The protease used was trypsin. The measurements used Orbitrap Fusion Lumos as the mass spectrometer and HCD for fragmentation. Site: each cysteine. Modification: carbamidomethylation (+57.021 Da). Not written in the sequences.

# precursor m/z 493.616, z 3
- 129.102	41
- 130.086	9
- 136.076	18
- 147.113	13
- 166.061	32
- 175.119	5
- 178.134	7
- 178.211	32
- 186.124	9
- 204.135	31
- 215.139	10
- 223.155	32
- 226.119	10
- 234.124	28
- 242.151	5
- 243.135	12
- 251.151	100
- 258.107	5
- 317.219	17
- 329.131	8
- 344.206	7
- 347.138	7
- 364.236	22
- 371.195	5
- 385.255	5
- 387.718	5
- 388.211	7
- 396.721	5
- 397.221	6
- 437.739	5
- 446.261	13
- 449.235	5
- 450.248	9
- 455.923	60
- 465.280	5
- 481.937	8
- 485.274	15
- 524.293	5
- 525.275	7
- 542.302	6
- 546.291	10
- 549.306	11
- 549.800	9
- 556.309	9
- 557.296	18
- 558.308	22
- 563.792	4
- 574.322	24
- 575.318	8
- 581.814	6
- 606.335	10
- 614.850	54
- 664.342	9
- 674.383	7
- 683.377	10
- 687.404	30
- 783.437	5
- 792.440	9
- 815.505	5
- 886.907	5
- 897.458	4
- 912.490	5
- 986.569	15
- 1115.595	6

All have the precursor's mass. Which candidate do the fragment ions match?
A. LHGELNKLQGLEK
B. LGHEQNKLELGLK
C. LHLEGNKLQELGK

C (LHLEGNKLQELGK).

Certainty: confident
Marked peaks: 129.10 -> y1-H2O, 130.09 -> y1-NH3, 147.11 -> y1, 186.12 -> y2-H2O, 204.14 -> y2, 215.14 -> internal LE-CO, 223.16 -> a2, 242.15 -> internal LQ, 243.14 -> internal LE, 251.15 -> b2, 258.11 -> internal QE, 317.22 -> y3, 344.21 -> y6 2+, 364.24 -> b3, 371.20 -> internal LQE, 387.72 -> b7-H2O 2+, 388.21 -> b7-NH3 2+, 396.72 -> b7 2+, 446.26 -> y4, 455.92 -> y12 3+, 465.28 -> y8 2+, 485.27 -> y9-NH3 2+, 549.31 -> y10-H2O 2+, 549.80 -> y10-NH3 2+, 556.31 -> y5-H2O, 557.30 -> y5-NH3, 558.31 -> y10 2+, 574.32 -> y5, 581.81 -> b10 2+, 606.34 -> y11-NH3 2+, 614.85 -> y11 2+, 664.34 -> b6, 674.38 -> y12-H2O 2+, 683.38 -> y12 2+, 687.40 -> y6, 792.44 -> b7, 815.51 -> y7, 986.57 -> y9, 1115.60 -> y10